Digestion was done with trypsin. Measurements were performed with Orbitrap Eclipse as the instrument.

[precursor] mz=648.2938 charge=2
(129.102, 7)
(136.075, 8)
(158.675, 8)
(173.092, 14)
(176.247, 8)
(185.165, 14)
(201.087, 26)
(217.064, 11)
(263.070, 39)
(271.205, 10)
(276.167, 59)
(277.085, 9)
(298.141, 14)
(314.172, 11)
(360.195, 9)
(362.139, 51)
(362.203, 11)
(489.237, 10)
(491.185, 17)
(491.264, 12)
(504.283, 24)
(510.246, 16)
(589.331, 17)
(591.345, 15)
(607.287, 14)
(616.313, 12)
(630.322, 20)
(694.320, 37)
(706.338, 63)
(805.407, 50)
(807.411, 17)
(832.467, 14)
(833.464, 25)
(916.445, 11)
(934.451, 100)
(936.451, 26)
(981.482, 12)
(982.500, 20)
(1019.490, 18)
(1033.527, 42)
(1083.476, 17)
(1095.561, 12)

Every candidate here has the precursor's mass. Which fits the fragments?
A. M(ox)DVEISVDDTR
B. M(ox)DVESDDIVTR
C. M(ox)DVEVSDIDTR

C (M(ox)DVEVSDIDTR). Number of matched b and y ions: 7 for A, 7 for B and 9 for C.

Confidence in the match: firm
Peak assignments: y2 = 276.167 | y4 = 504.283 | y6 = 706.338 | y7 = 805.407 | y8 = 934.451 | y9 = 1033.527 | b2 = 263.070 | b3 = 362.139 | b4 = 491.185 | y8-H2O = 916.445 | b3-CH4SO = 298.141